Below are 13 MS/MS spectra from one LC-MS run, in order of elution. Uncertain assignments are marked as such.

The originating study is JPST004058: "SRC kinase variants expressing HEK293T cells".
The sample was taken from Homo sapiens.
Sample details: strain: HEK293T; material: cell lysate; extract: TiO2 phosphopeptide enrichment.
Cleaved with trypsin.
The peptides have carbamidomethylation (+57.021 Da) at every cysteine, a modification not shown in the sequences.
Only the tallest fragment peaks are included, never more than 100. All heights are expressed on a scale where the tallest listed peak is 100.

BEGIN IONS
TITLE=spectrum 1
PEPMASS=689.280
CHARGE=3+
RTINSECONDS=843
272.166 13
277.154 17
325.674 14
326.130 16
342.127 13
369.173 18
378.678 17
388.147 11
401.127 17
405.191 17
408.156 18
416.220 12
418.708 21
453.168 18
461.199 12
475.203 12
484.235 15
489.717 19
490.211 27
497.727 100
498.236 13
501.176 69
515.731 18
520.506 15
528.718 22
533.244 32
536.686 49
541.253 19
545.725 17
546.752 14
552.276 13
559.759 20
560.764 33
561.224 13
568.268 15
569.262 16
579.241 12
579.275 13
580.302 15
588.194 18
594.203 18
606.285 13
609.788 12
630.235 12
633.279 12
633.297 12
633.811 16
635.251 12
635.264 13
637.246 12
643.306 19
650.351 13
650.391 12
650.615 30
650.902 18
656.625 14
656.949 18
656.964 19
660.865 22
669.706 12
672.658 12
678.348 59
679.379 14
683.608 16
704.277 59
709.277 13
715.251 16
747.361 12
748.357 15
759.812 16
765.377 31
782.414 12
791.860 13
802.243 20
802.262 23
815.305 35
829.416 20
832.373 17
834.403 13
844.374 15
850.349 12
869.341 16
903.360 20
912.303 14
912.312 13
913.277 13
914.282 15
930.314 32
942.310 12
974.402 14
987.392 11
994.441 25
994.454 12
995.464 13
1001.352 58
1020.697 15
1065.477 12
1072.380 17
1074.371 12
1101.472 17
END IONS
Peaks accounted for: no ion series assigned
Matches: not identified
Precursor neutral mass: 2064.818 Da

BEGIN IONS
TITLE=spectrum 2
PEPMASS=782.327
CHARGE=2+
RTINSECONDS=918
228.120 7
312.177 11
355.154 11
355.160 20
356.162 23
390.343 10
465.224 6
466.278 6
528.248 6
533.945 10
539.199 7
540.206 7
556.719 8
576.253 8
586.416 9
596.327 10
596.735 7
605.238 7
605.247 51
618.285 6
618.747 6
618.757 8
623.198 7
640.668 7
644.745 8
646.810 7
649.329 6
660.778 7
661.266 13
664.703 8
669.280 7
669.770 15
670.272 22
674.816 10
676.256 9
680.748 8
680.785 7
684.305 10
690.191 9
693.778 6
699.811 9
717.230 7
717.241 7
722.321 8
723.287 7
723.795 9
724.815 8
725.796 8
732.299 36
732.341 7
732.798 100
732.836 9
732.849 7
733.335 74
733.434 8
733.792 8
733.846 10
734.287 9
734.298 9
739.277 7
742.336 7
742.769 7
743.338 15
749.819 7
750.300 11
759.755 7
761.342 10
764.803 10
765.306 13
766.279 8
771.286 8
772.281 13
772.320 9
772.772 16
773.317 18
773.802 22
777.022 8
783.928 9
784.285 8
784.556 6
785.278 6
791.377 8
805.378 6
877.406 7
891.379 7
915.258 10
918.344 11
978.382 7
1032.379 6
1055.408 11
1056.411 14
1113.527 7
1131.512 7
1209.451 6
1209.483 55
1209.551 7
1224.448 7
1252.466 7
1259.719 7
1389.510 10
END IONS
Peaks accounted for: y2 (312.18); y4 (528.25); y5 (771.29); y6 (918.34); y7 (1055.41); y8 2+ (556.72); y9 (1209.48); y9 2+ (605.25); y10 2+ (669.77); y11 2+ (733.79); b3 (355.16); b10 (1252.47); b11 (1389.51); y9-NH3 2+ (596.74); y10-NH3 2+ (661.27); p-H3PO4 2+ (733.34); p-H2O 2+ (773.32); p-NH3 2+ (773.80); y10 2+ 13C (670.27); y11 2+ 13C (734.29); y11 2+ 13C (734.30)
Matches:
1) PQEPGHFY(ph)SEHR | almost certain, 99%
Formula: C66H91N20O23P | Cleavages seen: 10 of 11 | Source protein: Angiomotin (AMOT, Q4VCS5) | Precursor neutral mass: 1562.639 Da | Order taken from the database: S9-E10

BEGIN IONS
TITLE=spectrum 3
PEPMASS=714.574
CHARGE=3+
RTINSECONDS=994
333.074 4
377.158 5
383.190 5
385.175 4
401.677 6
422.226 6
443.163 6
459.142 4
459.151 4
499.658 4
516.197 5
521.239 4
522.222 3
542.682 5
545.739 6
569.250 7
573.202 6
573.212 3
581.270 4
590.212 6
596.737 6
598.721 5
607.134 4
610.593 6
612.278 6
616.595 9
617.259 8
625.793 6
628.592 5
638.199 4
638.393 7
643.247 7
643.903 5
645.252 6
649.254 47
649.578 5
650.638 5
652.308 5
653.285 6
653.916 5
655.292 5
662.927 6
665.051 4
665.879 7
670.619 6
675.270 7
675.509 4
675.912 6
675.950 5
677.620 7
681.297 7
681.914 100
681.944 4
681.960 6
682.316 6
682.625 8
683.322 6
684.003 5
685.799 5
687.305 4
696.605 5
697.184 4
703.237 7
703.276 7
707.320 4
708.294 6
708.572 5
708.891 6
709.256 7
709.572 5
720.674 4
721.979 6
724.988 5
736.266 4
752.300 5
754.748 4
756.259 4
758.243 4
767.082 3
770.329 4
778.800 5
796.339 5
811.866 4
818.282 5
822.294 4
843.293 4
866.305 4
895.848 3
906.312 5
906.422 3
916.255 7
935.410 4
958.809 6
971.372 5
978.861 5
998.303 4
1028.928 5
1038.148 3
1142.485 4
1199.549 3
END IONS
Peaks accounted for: no ion series assigned
Matches: unidentified
Precursor neutral mass: 2140.700 Da

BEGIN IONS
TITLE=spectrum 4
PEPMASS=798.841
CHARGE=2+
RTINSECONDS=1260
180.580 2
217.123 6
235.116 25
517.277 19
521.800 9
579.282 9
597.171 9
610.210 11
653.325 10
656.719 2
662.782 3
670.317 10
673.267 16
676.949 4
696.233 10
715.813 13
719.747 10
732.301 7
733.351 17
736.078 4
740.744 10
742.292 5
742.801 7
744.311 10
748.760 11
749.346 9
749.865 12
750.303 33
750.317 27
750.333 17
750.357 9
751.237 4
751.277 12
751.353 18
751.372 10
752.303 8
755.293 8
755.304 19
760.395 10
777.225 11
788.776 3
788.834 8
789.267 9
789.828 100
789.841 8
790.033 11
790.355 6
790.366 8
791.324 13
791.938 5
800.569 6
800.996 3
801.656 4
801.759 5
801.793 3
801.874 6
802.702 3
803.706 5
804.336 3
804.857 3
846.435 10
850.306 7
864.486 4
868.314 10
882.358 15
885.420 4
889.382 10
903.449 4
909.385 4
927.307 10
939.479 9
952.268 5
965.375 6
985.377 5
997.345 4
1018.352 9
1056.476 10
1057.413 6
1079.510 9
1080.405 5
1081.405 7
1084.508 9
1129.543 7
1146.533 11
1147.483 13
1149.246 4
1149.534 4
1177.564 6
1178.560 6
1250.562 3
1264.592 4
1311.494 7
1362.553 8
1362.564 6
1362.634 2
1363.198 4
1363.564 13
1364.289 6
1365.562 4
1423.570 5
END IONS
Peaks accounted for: y4 (517.28); y6 (733.35); y7 (846.44); y8 (903.45); y11 (1362.55); y12 2+ (750.32); b2 (235.12); b6 (751.24); b8 (965.38); b9 (1080.41); y11-NH3 2+ (673.27); p-H2O 2+ (789.83); int. HSEY(ph) (597.17)
Matches:
1) PHSEY(ph)GLTDNVER | highly likely, 85%
2) PHS(ph)EYGLTDNVER | less likely, 10%
Formula: C64H98N19O27P | Cleavages seen: 7 of 12 | Source protein: Protein dpy-30 homolog (DPY30, Q9C005) | Precursor neutral mass: 1595.667 Da | Termini: one end was not made by the enzyme | Order taken from the database: S3-Y5, N10-R13

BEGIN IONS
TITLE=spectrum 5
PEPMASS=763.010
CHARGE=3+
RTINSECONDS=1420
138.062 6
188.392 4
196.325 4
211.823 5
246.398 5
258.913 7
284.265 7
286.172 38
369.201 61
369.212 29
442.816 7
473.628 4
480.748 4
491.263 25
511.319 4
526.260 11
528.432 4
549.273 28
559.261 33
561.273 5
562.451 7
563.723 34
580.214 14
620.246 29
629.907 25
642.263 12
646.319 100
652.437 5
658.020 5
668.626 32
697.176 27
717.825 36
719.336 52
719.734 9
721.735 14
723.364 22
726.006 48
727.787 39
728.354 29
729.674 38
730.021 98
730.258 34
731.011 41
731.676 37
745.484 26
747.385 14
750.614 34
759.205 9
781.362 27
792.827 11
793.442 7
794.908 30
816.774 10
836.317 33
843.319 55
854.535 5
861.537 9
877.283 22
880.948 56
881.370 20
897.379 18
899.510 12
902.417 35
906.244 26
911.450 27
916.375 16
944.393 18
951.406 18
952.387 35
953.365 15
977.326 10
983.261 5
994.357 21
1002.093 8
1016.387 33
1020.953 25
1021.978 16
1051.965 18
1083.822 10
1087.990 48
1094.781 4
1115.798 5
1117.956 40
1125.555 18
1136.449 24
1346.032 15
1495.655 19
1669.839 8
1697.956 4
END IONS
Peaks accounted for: no ion series assigned
Matches:
1) SSSYSSYSSRSSRHSSFSGSR isolated at M+1 | less likely, 30%
2) DES(ph)GGGGGPTVPPHQEAASGELR isolated at M+2 | less likely, 5%
Precursor neutral mass: 2286.008 Da (M+1 peak)

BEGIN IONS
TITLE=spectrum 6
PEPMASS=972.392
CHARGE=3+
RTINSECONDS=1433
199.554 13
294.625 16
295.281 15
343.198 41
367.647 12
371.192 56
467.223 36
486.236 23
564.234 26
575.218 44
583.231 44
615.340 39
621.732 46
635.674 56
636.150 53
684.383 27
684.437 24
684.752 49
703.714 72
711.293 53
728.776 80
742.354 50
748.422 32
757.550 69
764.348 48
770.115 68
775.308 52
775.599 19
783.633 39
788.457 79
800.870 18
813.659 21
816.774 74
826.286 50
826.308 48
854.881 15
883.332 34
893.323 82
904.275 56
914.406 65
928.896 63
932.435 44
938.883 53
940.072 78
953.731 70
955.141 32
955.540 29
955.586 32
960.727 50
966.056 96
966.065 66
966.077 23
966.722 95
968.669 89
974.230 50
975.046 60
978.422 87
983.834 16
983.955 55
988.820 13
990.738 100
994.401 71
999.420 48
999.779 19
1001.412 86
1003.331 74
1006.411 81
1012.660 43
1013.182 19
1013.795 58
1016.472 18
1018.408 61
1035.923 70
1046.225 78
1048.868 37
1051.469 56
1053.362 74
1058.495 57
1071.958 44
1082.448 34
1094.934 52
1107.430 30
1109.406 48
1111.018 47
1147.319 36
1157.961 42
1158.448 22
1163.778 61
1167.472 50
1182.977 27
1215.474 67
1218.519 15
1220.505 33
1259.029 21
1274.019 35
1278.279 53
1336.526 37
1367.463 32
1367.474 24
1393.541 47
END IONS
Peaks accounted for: no ion series assigned
Matches: unassigned
Precursor neutral mass: 2914.154 Da

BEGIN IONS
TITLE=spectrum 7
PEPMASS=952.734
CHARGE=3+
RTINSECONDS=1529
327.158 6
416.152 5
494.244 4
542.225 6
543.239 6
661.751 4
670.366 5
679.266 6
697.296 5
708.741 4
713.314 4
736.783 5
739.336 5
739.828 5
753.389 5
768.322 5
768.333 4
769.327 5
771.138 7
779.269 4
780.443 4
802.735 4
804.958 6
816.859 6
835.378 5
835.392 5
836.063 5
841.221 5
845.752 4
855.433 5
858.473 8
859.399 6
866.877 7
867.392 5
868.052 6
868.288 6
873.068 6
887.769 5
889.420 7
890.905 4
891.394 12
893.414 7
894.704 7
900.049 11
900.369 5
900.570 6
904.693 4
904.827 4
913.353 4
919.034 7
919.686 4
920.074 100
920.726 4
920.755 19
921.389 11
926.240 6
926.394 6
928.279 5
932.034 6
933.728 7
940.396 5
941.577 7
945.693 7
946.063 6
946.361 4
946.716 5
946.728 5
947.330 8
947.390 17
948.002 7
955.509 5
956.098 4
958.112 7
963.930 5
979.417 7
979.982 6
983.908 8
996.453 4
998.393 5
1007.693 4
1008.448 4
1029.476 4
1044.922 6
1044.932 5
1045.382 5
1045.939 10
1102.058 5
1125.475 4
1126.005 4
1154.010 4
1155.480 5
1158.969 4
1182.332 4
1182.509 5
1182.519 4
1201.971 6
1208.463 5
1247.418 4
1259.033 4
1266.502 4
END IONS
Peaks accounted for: no ion series assigned
Matches: no confident match
Precursor neutral mass: 2855.180 Da

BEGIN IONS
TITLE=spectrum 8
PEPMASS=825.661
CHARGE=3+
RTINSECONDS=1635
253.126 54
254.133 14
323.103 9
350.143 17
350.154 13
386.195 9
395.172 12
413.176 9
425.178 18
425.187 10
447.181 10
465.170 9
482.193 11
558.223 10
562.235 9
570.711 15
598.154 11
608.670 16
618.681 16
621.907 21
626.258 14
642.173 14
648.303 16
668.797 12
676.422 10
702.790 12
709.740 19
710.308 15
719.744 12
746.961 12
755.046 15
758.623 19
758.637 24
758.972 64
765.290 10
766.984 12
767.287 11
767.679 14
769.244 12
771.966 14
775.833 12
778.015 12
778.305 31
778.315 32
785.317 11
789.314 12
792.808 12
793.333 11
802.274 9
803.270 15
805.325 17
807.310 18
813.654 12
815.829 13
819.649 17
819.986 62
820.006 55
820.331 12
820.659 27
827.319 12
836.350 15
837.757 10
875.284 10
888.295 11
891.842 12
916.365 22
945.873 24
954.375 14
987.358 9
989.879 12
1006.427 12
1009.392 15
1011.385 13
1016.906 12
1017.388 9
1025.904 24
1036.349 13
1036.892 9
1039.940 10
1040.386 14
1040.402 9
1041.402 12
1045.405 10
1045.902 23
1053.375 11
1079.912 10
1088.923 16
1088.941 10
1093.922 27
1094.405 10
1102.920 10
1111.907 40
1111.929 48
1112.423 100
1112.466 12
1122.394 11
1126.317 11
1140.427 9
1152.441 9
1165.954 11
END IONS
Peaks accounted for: y2 (253.13); y4 (425.18); y5 (562.24); y8 (1053.38); y9 (1140.43); y9 2+ (570.71); y17 2+ (916.37); y20 2+ (1016.91); y21 2+ (1045.41); y22 2+ (1088.92); y23 3+ (758.64); y24 2+ (1165.95); b22 2+ (1025.90); b24 2+ (1111.93); y3-H2O (350.14); y9-H2O (1122.39); y21-NH3 2+ (1036.89); y22-H2O 2+ (1079.91); b7-H2O (482.19); b9-H2O (626.26); b22-NH3 2+ (1017.39); b23-NH3 2+ (1045.90); b24-H2O 2+ (1102.92); p-H2O 3+ (819.65); p-NH3 3+ (819.99); y23 3+ 13C (758.97); b24 2+ 13C (1112.42)
Matches:
1) GSGPSGGSGGGANGTSFSY(ph)TFHGDPH | highly likely, 85%
Formula: C101H140N31O41P | Cleavages seen: 11 of 25 | Source protein: DnaJ homolog subfamily B member 1 (DNAJB1, P25685) | Precursor neutral mass: 2473.961 Da | Termini: one end was not made by the enzyme | Order taken from the database: G1-S2, G7-G9, G10-F17, Y19-F21, G23-D24, P25-H26

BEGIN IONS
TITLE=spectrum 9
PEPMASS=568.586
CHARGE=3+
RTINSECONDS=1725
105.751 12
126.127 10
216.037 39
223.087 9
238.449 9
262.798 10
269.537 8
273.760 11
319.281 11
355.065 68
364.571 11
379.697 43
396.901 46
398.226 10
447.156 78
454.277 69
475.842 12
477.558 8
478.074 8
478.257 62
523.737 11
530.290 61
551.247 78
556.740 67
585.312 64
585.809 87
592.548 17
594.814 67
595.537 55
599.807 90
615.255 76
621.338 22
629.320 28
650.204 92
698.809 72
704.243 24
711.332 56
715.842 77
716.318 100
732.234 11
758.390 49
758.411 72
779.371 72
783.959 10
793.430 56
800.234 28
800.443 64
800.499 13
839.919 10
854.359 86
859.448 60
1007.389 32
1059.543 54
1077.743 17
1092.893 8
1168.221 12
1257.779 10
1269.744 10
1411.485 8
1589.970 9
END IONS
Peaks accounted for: y5 (621.34); y6 (758.39); y6 2+ (379.70); y7 (859.45); y9 (1059.54); y9 2+ (530.29); y11 3+ (477.56); b6 (732.23); y8-NH3 2+ (478.26); y10-H2O 2+ (585.31); y10-NH3 2+ (585.81)
Matches:
1) DSAY(ph)QSITHYRPVS | about even, 55%
2) DS(ph)AYQSITHYRPVS | less likely, 10%
Precursor neutral mass: 1702.736 Da

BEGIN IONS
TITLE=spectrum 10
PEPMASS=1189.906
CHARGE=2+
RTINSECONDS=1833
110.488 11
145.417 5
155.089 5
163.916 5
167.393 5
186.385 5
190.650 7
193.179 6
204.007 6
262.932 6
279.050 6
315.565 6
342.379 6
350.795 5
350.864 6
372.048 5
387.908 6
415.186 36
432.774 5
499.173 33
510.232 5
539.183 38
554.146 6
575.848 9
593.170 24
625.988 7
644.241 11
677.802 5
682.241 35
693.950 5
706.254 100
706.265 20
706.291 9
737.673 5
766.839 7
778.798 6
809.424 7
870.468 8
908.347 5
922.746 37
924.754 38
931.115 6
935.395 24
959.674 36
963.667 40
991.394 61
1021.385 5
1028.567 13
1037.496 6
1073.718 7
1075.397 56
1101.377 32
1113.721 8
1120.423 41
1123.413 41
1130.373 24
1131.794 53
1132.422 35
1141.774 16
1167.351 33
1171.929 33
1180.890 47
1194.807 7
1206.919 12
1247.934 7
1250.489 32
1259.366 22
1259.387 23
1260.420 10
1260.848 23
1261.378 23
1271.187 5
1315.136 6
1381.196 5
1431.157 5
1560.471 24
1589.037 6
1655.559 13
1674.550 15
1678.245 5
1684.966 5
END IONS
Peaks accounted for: y5 (593.17); y6 (706.25); y9 (991.39); y10 (1120.42); b12 (1259.39); b15 (1560.47); b7-H2O (644.24); b16-H2O (1655.56); p-H2O 2+ (1180.89); int. EGDL (415.19)
Matches:
1) MESEGGADDS(ph)AEEGDLLDDDDN | about even, 45%
2) MES(ph)EGGADDSAEEGDLLDDDDN | less likely, 15%
Precursor neutral mass: 2377.797 Da

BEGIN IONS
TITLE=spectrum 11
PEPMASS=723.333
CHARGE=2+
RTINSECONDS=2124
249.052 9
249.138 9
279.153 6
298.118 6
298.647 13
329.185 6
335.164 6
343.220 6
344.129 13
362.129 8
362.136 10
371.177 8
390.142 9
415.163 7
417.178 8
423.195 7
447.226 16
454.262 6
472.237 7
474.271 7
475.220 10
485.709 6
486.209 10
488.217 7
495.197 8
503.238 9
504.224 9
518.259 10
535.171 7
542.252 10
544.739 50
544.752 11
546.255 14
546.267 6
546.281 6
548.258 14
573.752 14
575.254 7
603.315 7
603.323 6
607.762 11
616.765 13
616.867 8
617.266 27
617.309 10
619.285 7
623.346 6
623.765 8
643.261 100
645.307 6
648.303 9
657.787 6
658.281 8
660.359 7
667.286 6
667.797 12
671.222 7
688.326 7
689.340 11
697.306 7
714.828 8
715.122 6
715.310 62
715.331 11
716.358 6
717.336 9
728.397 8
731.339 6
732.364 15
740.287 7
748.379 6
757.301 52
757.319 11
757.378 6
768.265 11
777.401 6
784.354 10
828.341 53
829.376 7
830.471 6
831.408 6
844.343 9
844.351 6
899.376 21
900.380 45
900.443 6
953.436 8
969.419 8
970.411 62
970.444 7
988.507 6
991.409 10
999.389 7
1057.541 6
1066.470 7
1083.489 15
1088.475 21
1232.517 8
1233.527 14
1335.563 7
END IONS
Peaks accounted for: y5 (643.26); y6 (757.30); y7 (828.34); y8 (899.38); y9 (970.41); y9 2+ (485.71); y10 (1083.49); y10 2+ (542.25); y10-NH3 (1066.47); y9 2+ 13C (486.21); y8 13C (900.38)
Matches:
1) CSILAAANPAY(ph)GR isolated at M+2 | almost certain, 99%
Formula: C58H95N18O21PS | Cleavages seen: 6 of 12 | Source protein: DNA replication licensing factor MCM7 (MCM7, P33993) | Precursor neutral mass: 1444.651 Da (M+2 peak) | Order taken from the database: C1-I3, P9-R13

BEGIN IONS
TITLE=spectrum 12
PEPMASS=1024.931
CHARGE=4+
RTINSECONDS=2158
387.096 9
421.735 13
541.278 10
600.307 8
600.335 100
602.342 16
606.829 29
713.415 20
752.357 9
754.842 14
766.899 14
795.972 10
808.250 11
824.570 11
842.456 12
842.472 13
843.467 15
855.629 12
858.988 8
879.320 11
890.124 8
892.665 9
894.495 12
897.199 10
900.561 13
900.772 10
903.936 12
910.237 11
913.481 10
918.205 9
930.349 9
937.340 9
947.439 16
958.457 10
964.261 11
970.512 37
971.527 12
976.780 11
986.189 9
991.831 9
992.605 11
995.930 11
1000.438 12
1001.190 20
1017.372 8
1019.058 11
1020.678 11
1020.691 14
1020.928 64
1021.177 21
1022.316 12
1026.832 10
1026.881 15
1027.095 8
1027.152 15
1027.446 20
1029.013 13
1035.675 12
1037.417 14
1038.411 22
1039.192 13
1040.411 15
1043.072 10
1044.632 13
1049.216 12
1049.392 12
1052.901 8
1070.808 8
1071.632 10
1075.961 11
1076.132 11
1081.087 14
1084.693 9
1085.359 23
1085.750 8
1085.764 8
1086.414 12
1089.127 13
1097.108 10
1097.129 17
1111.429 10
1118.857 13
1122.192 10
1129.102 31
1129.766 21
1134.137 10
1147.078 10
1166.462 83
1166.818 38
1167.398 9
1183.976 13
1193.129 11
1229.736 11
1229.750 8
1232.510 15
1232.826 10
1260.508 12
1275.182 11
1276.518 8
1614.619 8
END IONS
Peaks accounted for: y5 (600.34); y6 (713.42); y7 (842.46); y7 2+ (421.74); y8 (970.51); y10 2+ (606.83); y12 2+ (754.84); b27 3+ (1043.07); b28 3+ (1085.75); b30 3+ (1166.46); y9-H2O 2+ (541.28); p-H3PO4 4+ (1000.44); p-NH3 4+ (1020.68)
Matches:
1) LKN(deam)GFPHPEPDCNPSEAAS(ph)EESNS(ph)EIEQEIPVEQK | less likely, 35%
2) LKNGFPHPEPDCN(deam)PSEAAS(ph)EESNS(ph)EIEQEIPVEQK | less likely, 10%
3) LKNGFPHPEPDCNPSEAAS(ph)EESN(deam)S(ph)EIEQEIPVEQK | less likely, 5%
Precursor neutral mass: 4095.695 Da

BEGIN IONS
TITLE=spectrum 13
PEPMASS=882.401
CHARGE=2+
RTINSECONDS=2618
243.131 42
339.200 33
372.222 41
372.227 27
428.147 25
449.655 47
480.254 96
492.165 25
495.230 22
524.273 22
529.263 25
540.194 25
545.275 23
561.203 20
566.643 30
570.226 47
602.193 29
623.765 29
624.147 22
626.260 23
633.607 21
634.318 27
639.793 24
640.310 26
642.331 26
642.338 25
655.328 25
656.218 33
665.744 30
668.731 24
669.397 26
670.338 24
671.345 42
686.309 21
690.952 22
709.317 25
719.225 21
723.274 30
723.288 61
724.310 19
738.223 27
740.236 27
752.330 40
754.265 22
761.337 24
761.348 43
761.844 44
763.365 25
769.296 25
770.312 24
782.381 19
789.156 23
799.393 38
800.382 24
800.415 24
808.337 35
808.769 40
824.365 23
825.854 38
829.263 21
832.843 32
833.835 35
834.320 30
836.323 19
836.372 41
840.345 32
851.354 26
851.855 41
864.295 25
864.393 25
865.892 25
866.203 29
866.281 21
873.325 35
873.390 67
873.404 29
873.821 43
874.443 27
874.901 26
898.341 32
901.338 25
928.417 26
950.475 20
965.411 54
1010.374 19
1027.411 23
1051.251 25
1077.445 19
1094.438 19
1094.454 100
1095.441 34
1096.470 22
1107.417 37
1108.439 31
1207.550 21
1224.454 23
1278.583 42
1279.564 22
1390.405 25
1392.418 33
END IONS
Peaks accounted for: y4 (480.25); y5 (723.29); y6 (836.37); y7 (965.41); y8 (1094.45); y9 (1207.55); y10 (1278.58); y10 2+ (639.79); y13 2+ (761.34); y14 2+ (825.85); b2 (243.13); b7 (670.34); b8 (799.39); b9 (928.42); y8-NH3 (1077.45); y13-H2O 2+ (752.33); p-H2O 2+ (873.39); y13 2+ 13C (761.84)
Matches:
1) IEN(deam)GAAIEEIY(ph)TFGR | highly likely, 90%
Formula: C75H115N18O29P | Cleavages seen: 9 of 14 | Source protein: Serine/threonine-protein kinase 33 (STK33, Q9BYT3) | Precursor neutral mass: 1762.787 Da | Order taken from the database: N3-A5, T12-R15